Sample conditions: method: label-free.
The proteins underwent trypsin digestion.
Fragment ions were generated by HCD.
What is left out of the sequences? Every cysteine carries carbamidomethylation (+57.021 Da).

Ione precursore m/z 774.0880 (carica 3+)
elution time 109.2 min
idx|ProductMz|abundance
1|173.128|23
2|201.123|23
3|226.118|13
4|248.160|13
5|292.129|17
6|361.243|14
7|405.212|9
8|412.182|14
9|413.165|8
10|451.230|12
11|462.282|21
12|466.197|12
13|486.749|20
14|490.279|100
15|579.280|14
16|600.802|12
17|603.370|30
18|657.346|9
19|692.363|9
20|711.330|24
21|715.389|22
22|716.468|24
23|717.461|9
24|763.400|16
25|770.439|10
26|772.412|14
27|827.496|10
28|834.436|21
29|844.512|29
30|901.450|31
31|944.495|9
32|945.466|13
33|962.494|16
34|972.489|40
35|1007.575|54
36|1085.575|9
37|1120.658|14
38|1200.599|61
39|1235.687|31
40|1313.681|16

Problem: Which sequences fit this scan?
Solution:
1. RYGIPQGEALDIYQIIELTK	0.99

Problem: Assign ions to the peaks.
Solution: b4 = 490.28, b11 = 1200.60, y8 = 1007.58, b9 = 972.49, y10 = 1235.69, b8 = 901.45, y5 = 603.37, y7 = 844.51, b6 = 715.39, a4 = 462.28, b9^2 = 486.75, YQ internal = 292.13, b12 = 1313.68, y3 = 361.24, y9 = 1120.66, b7 = 772.41, PQGE internal = 412.18, y2 = 248.16, PQ internal = 226.12, b8^2 = 451.23, b11^2 = 600.80, b12^2 = 657.35, b10 = 1085.58, a9 = 944.50, IYQ internal = 405.21